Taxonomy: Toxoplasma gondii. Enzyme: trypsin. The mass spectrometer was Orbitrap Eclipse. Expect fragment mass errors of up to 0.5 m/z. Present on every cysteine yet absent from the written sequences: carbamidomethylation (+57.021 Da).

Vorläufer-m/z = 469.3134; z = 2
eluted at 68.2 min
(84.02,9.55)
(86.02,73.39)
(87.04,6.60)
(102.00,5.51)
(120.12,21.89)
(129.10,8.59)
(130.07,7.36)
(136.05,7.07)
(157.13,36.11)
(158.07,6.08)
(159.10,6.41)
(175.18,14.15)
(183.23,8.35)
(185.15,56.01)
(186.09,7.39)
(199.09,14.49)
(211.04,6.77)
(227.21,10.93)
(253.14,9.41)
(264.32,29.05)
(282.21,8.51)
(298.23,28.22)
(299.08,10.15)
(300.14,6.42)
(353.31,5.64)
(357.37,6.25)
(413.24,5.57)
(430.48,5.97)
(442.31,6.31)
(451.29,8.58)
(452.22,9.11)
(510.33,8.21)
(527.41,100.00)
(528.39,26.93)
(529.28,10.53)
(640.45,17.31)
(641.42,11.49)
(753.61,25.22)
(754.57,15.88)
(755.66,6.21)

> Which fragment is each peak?
175.18  y1 +R
527.41  y5
264.32  y5²⁺
640.45  y6 +L
753.61  y7 +L
185.15  b2 +AL
298.23  b3 +L
413.24  y4-NH3
510.33  y5-NH3
157.13  a2
86.02  imm L/I
528.39  y5 13C
754.57  y7 13C

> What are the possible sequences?
ALLLPLAAR (confident, 99%)

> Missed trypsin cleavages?
No missed sites.

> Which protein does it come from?
Uncharacterized protein (TGME49_226620, S8GFE6), residues 3124 to 3132.

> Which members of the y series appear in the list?
y1, y5, y6 and y7.

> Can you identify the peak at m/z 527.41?
The peak at m/z 527.41 is assigned to y5, which represents the last 5 residues (PLAAR), charge 1+.